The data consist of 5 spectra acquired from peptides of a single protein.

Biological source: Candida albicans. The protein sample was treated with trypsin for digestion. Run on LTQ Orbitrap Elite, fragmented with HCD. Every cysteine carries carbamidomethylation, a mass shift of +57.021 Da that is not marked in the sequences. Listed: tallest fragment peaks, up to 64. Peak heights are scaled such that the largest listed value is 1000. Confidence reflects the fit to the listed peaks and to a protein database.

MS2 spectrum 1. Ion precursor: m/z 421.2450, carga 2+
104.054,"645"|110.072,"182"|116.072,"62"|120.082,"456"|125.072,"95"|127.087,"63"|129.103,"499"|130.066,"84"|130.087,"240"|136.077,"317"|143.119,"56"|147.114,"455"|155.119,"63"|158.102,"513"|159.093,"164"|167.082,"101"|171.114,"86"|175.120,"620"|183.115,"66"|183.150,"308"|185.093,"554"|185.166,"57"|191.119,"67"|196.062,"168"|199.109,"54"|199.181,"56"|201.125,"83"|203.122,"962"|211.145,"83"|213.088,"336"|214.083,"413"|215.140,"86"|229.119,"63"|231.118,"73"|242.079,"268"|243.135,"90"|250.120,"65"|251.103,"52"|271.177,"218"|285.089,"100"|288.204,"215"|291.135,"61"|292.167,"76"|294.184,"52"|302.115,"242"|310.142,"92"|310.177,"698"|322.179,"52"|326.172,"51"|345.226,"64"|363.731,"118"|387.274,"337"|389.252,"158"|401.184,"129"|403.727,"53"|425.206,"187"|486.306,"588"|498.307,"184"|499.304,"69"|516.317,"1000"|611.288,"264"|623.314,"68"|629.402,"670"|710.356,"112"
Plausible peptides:
1. DPIEVLR	99%
Peak annotations:
516.317  y4
629.402  y5
175.120  y1
185.093  a2
387.274  y3
213.088  b2
271.177  y2-NH3
288.204  y2
498.307  y4-H2O
363.731  y6^2+
326.172  b3

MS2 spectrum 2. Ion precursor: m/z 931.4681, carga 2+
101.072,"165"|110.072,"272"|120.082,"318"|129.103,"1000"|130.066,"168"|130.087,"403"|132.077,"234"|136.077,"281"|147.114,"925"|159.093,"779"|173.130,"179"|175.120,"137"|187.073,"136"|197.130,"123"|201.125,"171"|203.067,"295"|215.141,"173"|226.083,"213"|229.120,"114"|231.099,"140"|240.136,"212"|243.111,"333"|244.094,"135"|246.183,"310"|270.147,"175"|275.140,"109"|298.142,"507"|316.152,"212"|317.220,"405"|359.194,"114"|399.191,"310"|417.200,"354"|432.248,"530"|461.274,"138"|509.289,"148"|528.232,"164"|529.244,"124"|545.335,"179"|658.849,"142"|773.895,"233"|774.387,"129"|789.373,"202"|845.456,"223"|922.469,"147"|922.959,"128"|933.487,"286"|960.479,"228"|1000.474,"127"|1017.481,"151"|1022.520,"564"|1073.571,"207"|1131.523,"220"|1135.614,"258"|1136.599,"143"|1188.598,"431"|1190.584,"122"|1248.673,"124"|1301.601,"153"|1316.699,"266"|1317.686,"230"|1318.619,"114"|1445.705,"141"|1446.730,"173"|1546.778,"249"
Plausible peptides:
1. DSITEKDLDNWIDAVK	99%
Peak annotations:
129.103  y1-H2O
147.114  y1
159.093  imm W
432.248  y4
298.142  b3-H2O
1188.598  y10
317.220  y3
130.087  y1-NH3
417.200  b4
246.183  y2
399.191  b4-H2O
203.067  b2
1316.699  y11
1546.778  y13
773.895  y13^2+
960.479  y8
845.456  y7
1131.523  b10
316.152  b3
1073.571  y9
789.373  b7
545.335  y5
173.130  int. SI-CO
215.141  int. IT
201.125  int. SI
528.232  b5-H2O
1017.481  b9
922.469  precursor-H2O^2+
658.849  y11^2+
231.099  int. TE
187.073  int. DA
922.959  precursor-NH3^2+
529.244  int. LDNW
197.130  int. IT-H2O
359.194  int. TEK
229.120  int. DL

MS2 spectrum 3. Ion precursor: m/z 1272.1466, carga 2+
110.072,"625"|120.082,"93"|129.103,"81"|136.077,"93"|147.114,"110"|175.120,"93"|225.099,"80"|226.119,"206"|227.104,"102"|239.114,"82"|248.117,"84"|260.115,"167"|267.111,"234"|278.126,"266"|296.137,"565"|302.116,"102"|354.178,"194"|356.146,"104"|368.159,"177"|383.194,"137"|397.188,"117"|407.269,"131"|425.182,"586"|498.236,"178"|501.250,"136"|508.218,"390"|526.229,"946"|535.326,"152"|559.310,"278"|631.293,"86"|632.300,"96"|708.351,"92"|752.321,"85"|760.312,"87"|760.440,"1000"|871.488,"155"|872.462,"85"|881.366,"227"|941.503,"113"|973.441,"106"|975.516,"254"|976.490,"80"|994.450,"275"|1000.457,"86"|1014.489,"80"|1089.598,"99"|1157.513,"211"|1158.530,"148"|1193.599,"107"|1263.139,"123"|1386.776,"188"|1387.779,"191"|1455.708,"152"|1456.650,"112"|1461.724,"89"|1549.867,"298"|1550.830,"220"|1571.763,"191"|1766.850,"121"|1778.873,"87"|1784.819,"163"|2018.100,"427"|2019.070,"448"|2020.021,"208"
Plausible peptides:
1. ASHETPEEIYLGQLSQPQQFLK	99%
Peak annotations:
760.440  y6
526.229  b5
110.072  imm H
425.182  b4
296.137  b3
508.218  b5-H2O
1549.867  y13
994.450  b9
278.126  b3-H2O
975.516  y8
267.111  int. HE
881.366  b8
1157.513  b10
226.119  int. QP
354.178  int. QPQ
1387.779  y12 M+1
1386.776  y12
498.236  a5
368.159  int. HET
535.326  y4
501.250  int. PQQF
407.269  y3
1263.139  precursor-H2O^2+
1766.850  b16-NH3
147.114  y1
356.146  int. PEE
227.104  int. PE
120.082  imm F
136.077  imm Y
752.321  b7
239.114  int. HE-CO
129.103  y1-H2O
225.099  int. SH

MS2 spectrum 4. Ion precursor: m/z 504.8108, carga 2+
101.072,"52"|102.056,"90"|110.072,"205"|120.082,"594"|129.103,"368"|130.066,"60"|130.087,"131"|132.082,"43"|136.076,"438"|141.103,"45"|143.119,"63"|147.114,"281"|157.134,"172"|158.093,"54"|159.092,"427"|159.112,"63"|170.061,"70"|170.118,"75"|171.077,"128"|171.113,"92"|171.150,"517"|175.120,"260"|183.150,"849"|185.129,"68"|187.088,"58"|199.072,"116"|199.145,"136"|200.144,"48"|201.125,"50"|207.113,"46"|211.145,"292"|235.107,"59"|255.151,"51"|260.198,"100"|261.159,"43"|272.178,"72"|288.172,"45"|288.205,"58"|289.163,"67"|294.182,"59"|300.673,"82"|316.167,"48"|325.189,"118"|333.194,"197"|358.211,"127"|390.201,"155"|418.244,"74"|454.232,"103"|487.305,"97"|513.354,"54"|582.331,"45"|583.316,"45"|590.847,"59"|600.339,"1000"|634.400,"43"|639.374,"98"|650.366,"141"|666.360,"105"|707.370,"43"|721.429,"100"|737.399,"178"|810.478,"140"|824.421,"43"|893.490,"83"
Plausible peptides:
1. VVPIPLNEK	95%
Peak annotations:
600.339  y5
171.150  a2
129.103  y1-H2O
147.114  y1
390.201  y3
810.478  y7
199.145  b2
130.087  y1-NH3
325.189  int. PLN
454.232  int. PLNE
102.056  imm E
300.673  y5^2+
583.316  y5-NH3
582.331  y5-H2O

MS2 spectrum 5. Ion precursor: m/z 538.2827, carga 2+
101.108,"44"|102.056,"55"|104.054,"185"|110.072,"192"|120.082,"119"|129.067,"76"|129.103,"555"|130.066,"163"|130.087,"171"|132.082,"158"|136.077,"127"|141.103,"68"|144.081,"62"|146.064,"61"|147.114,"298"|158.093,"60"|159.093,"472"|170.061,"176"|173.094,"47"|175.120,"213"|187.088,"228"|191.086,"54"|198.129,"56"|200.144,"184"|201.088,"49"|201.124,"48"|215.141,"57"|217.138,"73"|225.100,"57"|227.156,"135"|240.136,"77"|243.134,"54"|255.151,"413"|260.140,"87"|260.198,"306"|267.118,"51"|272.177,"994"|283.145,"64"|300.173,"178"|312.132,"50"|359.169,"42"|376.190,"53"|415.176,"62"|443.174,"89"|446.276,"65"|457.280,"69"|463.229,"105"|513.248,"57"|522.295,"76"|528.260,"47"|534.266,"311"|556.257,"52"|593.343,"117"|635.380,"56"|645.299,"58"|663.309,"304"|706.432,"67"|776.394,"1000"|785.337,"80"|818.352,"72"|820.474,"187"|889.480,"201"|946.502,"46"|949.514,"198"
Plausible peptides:
1. WILEASNSR	99%
Peak annotations:
776.394  y7
272.177  a2
159.093  imm W
534.266  y5
663.309  y6
175.120  y1
889.480  y8
300.173  b2
463.229  y4
158.093  y1-NH3
645.299  y6-H2O
215.141  int. LE-CO
102.056  imm E
243.134  int. LE
201.088  int. EA
173.094  int. EA-CO
359.169  y3-NH3
Likely co-fragmented peptide: MSSHIFDLK (2+), giving y1 147.114, y2 260.198, b4 443.174, y4 522.295, b5 556.257, y5 635.380, b7 818.352, y8 946.502

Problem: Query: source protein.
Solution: Small ribosomal subunit protein uS7m (CAALFM_C505250CA, Q5AK02).

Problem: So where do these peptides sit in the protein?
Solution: DSITEKDLDNWIDAVK (47-62), ASHETPEEIYLGQLSQPQQFLK (69-90), DPIEVLR (153-159), VVPIPLNEK (183-191), WILEASNSR (200-208).

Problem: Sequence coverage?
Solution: Coverage: 63 of 251 residues, 25%.